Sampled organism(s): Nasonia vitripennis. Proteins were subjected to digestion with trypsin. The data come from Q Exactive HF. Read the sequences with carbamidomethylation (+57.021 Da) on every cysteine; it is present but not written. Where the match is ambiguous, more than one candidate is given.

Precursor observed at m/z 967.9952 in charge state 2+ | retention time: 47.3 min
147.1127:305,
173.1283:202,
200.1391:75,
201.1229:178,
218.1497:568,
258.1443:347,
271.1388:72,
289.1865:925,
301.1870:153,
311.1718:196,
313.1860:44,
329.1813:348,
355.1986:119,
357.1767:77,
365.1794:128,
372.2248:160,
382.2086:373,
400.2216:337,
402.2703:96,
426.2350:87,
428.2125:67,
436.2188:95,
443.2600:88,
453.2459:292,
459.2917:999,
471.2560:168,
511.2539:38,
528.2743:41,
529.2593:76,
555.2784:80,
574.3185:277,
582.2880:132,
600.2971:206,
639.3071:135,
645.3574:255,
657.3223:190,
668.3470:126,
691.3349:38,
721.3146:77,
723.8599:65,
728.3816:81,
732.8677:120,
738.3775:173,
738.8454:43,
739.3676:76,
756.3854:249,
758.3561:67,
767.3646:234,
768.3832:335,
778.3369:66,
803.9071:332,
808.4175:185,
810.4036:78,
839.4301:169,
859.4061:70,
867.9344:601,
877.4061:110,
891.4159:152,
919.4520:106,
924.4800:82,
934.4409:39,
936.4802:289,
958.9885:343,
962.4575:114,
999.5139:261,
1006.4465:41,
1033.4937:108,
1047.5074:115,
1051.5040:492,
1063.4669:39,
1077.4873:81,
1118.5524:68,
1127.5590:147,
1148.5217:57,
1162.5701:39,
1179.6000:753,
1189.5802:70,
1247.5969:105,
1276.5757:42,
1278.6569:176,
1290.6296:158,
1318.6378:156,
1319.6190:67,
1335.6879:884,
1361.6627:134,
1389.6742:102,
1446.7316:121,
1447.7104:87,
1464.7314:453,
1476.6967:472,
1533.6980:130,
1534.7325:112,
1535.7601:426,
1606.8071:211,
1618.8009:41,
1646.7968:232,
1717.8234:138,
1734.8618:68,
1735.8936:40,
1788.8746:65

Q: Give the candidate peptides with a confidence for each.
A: SLGAAAEGVKDQYADGIAAK (0.99)

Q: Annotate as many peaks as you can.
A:
- y1, 147.1127
- a2, 173.1283
- y2-H2O, 200.1391
- b2, 201.1229
- y2, 218.1497
- b3, 258.1443
- internal-GAAA, 271.1388
- y3, 289.1865
- a4, 301.1870
- b4-H2O, 311.1718
- internal-LGAA, 313.1860
- b4, 329.1813
- internal-AEGV, 357.1767
- a5, 372.2248
- b5-H2O, 382.2086
- b5, 400.2216
- y4, 402.2703
- a6, 443.2600
- b6-H2O, 453.2459
- y5, 459.2917
- b6, 471.2560
- b12-H2O++, 555.2784
- y6, 574.3185
- b7-H2O, 582.2880
- b7, 600.2971
- b8-H2O, 639.3071
- y7, 645.3574
- b8, 657.3223
- y13++, 668.3470
- y14-H2O++, 723.8599
- y14++, 732.8677
- b9-H2O, 738.3775
- b15++, 738.8454
- b9, 756.3854
- b16-H2O++, 758.3561
- b16++, 767.3646
- y15++, 768.3832
- y16++, 803.9071
- y8, 808.4175
- y17++, 839.4301
- y18++, 867.9344
- y9-NH3, 919.4520
- y19++, 924.4800
- y9, 936.4802
- p-H2O++, 958.9885
- b11, 999.5139
- y10-H2O, 1033.4937
- y10, 1051.5040
- b12, 1127.5590
- y11-NH3, 1162.5701
- y11, 1179.6000
- y12, 1278.6569
- b13, 1290.6296
- y13, 1335.6879
- b14, 1361.6627
- y14-H2O, 1446.7316
- y14-NH3, 1447.7104
- y14, 1464.7314
- b15, 1476.6967
- y15, 1535.7601
- y16, 1606.8071
- a17, 1618.8009
- b17, 1646.7968
- b18, 1717.8234
- y18, 1734.8618
- b19, 1788.8746

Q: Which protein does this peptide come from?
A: Glycine N-methyltransferase (A0A7M6UCS4), residues 9 to 28.

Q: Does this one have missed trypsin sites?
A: 1 in total, after K10.